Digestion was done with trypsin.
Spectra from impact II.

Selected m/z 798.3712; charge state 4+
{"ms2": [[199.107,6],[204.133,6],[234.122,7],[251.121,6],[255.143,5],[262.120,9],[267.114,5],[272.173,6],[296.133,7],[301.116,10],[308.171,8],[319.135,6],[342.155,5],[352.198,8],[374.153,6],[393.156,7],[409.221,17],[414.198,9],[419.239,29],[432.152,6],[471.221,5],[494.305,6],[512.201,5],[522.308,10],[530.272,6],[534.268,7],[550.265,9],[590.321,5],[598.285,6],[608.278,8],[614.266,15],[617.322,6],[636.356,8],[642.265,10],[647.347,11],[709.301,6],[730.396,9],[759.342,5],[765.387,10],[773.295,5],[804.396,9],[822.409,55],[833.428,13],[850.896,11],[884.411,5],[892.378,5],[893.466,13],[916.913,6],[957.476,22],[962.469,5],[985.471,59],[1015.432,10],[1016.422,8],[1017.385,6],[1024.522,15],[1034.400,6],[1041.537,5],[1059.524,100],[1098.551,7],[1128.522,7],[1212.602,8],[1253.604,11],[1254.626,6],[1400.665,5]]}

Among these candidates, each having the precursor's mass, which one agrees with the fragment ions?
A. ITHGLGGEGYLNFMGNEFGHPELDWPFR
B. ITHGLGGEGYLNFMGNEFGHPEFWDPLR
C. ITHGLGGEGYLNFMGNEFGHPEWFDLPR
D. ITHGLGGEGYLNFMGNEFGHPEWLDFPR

D: ITHGLGGEGYLNFMGNEFGHPEWLDFPR. Matched b and y fragment ions: 17 for A, 16 for B, 18 for C and 20 for D.

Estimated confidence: high, 99%
What each peak is: 272.173: y2 | 419.239: y3 | 534.268: y4 | 647.347: y5 | 833.428: y6 | 962.469: y7 | 1059.524: y8 | 530.272: y8^2 | 1253.604: y10 | 1400.665: y11 | 850.896: y14^2 | 352.198: b3 | 409.221: b4 | 522.308: b5 | 636.356: b7 | 765.387: b8 | 822.409: b9 | 985.471: b10 | 1098.551: b11 | 1212.602: b12 | 255.143: y2-NH3 | 804.396: b9-H2O | 598.285: b12-NH3^2 | 494.305: a5 | 957.476: a10 | 234.122: internal NF-CO | 262.120: internal NF | 296.133: internal THG | 301.116: internal GNE | 308.171: internal HGL | 342.155: internal FGH | 393.156: internal NFM | 432.152: internal MGNE